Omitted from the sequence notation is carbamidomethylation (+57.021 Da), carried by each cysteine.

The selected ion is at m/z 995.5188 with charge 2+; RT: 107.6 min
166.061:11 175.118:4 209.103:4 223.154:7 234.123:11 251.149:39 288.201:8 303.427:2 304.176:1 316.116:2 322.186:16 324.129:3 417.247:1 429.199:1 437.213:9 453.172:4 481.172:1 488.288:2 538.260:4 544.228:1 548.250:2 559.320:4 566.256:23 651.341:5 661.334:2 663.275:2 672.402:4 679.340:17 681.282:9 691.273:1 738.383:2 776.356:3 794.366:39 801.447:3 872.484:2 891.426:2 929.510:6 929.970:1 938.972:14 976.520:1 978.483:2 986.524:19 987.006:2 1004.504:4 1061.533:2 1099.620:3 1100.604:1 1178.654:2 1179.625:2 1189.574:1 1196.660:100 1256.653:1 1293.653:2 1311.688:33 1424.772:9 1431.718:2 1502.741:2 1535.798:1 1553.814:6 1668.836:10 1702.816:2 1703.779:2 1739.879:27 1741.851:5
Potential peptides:
* IHADEIDPLGGAELAAELR 0.99
Modified residues: none
Theoretical neutral mass: 1989.0167 Da
Precursor error: +3.2 ppm
Backbone bonds with an ion: 18 of 18
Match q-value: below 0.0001
Protein match: Imidazolonepropionase (hutI, A0ABN3ZFY3)
Organism: Bacillus atrophaeus
Measured neutral mass: 1989.023 Da
Fragment annotation:
175.118  y1
209.103  internal-HA
223.154  a2
251.149  b2
288.201  y2
304.176  b3-H2O
322.186  b3
324.129  internal-HAD
417.247  y3
429.199  internal-ADEI
437.213  b4
453.172  internal-HADE
488.288  y4
538.260  a5
548.250  b5-H2O
559.320  y5
566.256  b5
651.341  a6
661.334  b6-H2O
672.402  y6
679.340  b6
776.356  b7-H2O
794.366  b7
801.447  y7
872.484  y8
891.426  b8
929.510  y9
929.970  y18-H2O++
938.972  y18++
986.524  y10
987.006  p-NH3++
1004.504  b9
1061.533  b10
1099.620  y11
1178.654  y12-H2O
1179.625  y12-NH3
1189.574  b12
1196.660  y12
1311.688  y13
1424.772  y14
1431.718  b14
1502.741  b15
1535.798  y15-H2O
1553.814  y15
1668.836  y16
1702.816  b17
1739.879  y17

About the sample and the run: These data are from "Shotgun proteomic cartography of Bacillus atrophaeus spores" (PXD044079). This one is from Bacillus atrophaeus ATCC 9372. Conditions of this sample: strain: ATCC 9372; material: spores; extract: SDS-PAGE single band, trypsin digest. Digested with trypsin. Instrument | Q Exactive HF.